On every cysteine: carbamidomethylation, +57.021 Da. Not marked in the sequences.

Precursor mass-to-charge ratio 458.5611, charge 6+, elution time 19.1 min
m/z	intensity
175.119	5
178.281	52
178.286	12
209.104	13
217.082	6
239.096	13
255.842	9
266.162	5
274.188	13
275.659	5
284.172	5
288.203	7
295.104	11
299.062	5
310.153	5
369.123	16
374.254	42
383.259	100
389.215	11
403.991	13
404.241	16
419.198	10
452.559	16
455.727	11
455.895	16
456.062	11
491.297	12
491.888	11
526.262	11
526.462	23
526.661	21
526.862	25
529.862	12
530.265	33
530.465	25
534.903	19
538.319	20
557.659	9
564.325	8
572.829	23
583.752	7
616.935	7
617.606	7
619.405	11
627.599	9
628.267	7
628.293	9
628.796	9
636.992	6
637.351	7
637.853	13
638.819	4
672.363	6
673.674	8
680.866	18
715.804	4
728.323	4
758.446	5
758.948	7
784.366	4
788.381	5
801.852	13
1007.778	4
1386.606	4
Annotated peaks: 284.172 (y(2) +HK) | 383.259 (y(6)^2+) | 255.842 (y(6)^3+) | 491.297 (y(8)^2+ +TD) | 572.829 (y(9)^2+ +Y) | 637.351 (y(10)^2+ +E) | 680.866 (y(11)^2+ +S) | 310.153 (b(3) +TAH) | 628.293 (b(11)^2+) | 419.198 (b(11)^3+) | 491.888 (b(13)^3+ +MS) | 801.852 (b(14)^2+ +E) | 534.903 (b(14)^3+) | 266.162 (y(2)-18) | 728.323 (b(13)-18^2+) | 455.727 (prec-17^6+) | 455.895 (prec-17^6+ isotope) | 456.062 (prec-17^6+ 2nd isotope) | 628.796 (b(11)^2+ isotope)
Best candidate: TAHQCIQAHAHMSEYTDVRLIHK - probable, 90%
Mods: only the fixed ones; Formula: C117H184N38O35S2; Theoretical neutral mass: 2745.3228 Da; Precursor neutral mass: 2745.323 Da

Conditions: The sample: organism: Bacillus subtilis; material: purified RNA polymerase complex; genotype: RNAP from helD and rpoE (delta) deletion strain; treatment: delta and HelD added; extract: SEC-enriched crosslinked peptides; fraction: SEC fraction 8. Proteolysis: trypsin. Note that the instrument was Orbitrap Fusion Lumos.